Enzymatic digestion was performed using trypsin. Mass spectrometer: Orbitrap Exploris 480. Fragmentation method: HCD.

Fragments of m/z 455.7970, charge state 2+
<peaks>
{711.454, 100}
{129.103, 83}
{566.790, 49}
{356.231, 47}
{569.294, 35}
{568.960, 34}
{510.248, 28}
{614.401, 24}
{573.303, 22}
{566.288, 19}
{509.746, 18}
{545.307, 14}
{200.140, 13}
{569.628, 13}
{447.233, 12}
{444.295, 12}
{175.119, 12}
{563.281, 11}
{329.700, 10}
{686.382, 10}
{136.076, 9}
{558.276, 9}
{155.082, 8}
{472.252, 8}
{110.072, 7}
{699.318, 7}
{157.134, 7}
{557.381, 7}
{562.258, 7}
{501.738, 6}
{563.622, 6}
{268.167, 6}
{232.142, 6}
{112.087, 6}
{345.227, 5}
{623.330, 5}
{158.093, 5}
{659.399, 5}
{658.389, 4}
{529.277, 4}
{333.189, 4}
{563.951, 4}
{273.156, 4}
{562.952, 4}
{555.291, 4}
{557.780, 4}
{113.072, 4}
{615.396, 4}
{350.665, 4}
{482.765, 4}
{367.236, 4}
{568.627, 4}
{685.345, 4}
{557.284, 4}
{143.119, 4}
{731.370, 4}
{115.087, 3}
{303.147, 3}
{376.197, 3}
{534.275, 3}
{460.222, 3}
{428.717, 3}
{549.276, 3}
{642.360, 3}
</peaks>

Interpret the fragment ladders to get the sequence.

The precursor at m/z 455.7970, charge 2+, has a neutral mass of 909.579 Da.

Take water plus a proton (19.018) as the start and read the y series from the C-terminus:
y1 175.119: +156.101 = R
y2 232.142: +57.023 = G
y3 345.227: +113.085 = L/I
y4 444.295: +99.068 = V
y5 557.381: +113.086 = L/I
y6 614.401: +57.020 = G
y7 711.454: +97.053 = P
From the last y ion to the intact peptide (MH+): 199.13 = a gap that could be A + K

Combined: {199.13}PGLVLGR. These steps give only the mass of each gap. I and L are not distinguished.

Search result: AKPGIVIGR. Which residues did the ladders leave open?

The gap of 199.13 is AK, calculated 199.132.
Total: 909.576 Da calculated, 909.579 Da from the precursor.

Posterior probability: 99%
Explained peaks: 112.087 imm. R-NH3 | 158.093 y1-NH3 | 175.119 y1 | 200.140 b2 | 232.142 y2 | 268.167 int PGI | 345.227 y3 | 356.231 y7^2 | 367.236 int PGIV | 444.295 y4 | 557.381 y5 | 614.401 y6 | 711.454 y7